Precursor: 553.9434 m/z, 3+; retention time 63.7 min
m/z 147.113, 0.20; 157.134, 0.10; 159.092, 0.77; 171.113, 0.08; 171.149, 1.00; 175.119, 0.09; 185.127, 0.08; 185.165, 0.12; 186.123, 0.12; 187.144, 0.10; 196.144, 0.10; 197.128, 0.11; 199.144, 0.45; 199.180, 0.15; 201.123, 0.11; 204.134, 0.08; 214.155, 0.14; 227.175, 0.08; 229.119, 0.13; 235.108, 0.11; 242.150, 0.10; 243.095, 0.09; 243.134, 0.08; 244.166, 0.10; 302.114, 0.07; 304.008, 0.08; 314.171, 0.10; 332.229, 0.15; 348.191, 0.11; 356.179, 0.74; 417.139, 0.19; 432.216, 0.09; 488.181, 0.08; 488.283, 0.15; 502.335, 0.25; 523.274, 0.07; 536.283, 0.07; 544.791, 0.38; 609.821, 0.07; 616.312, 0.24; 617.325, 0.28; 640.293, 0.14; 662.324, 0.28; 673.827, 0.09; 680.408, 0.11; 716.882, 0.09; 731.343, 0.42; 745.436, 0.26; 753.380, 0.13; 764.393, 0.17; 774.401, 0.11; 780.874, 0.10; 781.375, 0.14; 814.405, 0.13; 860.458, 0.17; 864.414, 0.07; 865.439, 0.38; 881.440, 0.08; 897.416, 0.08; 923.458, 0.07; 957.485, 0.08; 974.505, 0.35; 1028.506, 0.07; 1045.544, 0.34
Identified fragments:
- Imm-W, 159.092
- internal GL, 171.113
- a2, 171.149
- y1-H2O, 186.123
- b2, 199.144
- y1, 204.134
- internal DW, 302.114
- b3, 314.171
- y2, 332.229
- internal DDW, 417.139
- internal DDWA, 488.181
- y4, 502.335
- y9^2, 523.274
- y10^2, 616.312
- y11^2, 673.827
- y12^2, 731.343
- y6, 745.436
- y13^2, 780.874
- y13^2 isotope, 781.375
- y7, 860.458
- y8-NH3, 957.485
- y8, 974.505
- y9-NH3, 1028.506
- y9, 1045.544
Suggested sequence: VVDDWANDGWGLKK[+57.0215]
How sure: 0.35
Alternatives: VVDDWANDGWGLK[+57.0215]K, 0.35
Positional isomers that this scan does not fully resolve.

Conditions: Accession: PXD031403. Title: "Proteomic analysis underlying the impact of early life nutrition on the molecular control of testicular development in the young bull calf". Sample species: Bos taurus. The sample: material: testes parenchyma. Proteolytic enzyme: trypsin. Instrument: Q Exactive, HCD.